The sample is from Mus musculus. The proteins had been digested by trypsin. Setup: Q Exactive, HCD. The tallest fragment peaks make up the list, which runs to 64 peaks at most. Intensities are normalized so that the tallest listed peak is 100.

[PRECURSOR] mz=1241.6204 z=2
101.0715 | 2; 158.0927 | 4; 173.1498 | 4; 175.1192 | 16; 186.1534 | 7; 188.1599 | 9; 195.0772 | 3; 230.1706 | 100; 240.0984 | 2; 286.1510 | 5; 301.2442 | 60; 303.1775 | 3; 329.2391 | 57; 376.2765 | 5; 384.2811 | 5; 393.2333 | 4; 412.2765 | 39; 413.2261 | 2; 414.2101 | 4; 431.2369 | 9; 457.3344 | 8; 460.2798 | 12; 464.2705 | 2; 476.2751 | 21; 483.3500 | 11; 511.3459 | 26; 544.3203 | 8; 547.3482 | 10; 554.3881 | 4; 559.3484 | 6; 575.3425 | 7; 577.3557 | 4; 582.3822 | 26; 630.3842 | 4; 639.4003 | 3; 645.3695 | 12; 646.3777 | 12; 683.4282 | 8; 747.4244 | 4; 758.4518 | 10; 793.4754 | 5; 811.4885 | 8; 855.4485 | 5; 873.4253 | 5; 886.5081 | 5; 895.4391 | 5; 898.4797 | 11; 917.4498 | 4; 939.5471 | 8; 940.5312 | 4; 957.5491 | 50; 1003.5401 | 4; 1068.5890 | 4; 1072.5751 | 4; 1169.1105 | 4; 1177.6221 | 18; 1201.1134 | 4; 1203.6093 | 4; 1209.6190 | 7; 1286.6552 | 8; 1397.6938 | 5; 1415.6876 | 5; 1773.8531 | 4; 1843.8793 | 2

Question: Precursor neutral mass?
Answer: M = (m/z − 1.00728) × 2 = 2481.226 Da.

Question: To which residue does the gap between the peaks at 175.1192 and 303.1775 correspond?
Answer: Delta = 128.0583; match: glutamine (Q) (residue mass 128.0586).

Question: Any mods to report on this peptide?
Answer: Reportable modification: yes; a TMT 6/10/11-plex tag on the N-terminus, oxidation on M2 and oxidation on M9.

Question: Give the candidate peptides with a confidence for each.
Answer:
1) [TMT6plex]-VM[Oxidation]VATQQEM[Oxidation]MDAQLTLQQR, probability 0.95

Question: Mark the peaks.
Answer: immonium Q 101.0715 | y1-17 158.0927 | y1 175.1192 | tag ion 230.1706 | y2-17 286.1510 | a1 301.2442 | y2 303.1775 | b1 329.2391 | b2-64 412.2765 | y3-18 413.2261 | y3-17 414.2101 | y3 431.2369 | b2 476.2751 | b3-64 511.3459 | y4 544.3203 | a3 547.3482 | b3 575.3425 | b4-64 582.3822 | y5 645.3695 | b4 646.3777 | b5-64 683.4282 | b5 747.4244 | y6 758.4518 | b6-64 811.4885 | y7 886.5081 | y8-18 939.5471 | y8-17 940.5312 | y8 957.5491 | b7 1003.5401 | b8-64 1068.5890 | y9 1072.5751 | y10 1203.6093 | p-64(2+) 1209.6190 | y11-64 1286.6552 | y12-64 1415.6876

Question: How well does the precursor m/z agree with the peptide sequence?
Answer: The m/z calculates to 1241.6187, so the error is +1.4 ppm.

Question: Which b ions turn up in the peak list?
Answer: b1, b2, b3, b4, b5 and b7.

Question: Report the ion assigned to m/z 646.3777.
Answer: The peak at m/z 646.3777 belongs to b4, i.e. the first 4 residues (VMVA), charge 1+.